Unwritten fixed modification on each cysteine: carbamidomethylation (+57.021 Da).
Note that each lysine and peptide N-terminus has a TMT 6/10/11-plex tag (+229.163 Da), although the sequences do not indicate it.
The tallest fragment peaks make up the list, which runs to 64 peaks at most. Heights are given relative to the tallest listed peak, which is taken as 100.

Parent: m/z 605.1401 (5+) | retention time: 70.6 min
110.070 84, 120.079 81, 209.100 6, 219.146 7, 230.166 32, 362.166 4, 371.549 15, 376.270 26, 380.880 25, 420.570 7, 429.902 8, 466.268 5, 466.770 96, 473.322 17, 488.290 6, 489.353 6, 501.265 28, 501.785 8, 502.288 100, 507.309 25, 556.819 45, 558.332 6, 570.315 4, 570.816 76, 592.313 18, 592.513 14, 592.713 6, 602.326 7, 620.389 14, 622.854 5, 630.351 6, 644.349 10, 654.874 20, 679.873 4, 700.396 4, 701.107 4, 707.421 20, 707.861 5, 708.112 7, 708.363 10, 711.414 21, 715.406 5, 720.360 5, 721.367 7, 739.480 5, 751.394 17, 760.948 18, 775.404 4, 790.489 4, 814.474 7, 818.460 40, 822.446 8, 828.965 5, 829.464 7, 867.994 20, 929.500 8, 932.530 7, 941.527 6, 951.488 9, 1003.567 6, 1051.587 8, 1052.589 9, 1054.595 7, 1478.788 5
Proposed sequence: EKTDAHFVDVIKEDSLMK
Posterior probability: 0.99
Modified residues: only the fixed ones
Chemical formula: C124[13C]16H229N27[15N]4O39S
Precursor error: -12.8 ppm
Matched intensity: 74%
Bond coverage: 14 of 17
Protein match: Adenylate cyclase type 9 (Adcy9, P51830)
Residues: 722-739
Protein's organism: Mus musculus
Order not fixed by the main ion series: E1-D4
Fragment matches: y1 at 376.270 | y2 at 507.309 | y3 at 620.389 | y4 at 707.421 | y5 at 822.446 | y6 at 951.488 | y7^2+ at 654.874 | y8^2+ at 711.414 | y9^2+ at 760.948 | y10^2+ at 818.460 | y11^2+ at 867.994 | y12^2+ at 941.527 | b4 at 932.530 | b4^2+ at 466.770 | b5 at 1003.567 | b5^2+ at 502.288 | b6^2+ at 570.816 | b6^3+ at 380.880 | b7^2+ at 644.349 | b7^3+ at 429.902 | b9^2+ at 751.394 | b9^3+ at 501.265 | internal AH at 209.100 | internal FVD at 362.166 | internal KED at 602.326 | internal IKED at 715.406 | H immonium at 110.070 | F immonium at 120.079 | whole tag at 230.166

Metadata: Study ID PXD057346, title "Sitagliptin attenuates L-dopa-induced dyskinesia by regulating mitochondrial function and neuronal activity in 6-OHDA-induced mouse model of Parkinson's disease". The sample was obtained from Mus musculus. Experimental condition: run type: fraction series; material: striatum; mixed conditions: vehicle + L-dopa and sitagliptin + L-dopa; fraction: fraction 01. Digested with trypsin. Spectra from Orbitrap Exploris 240, fragmentation method HCD.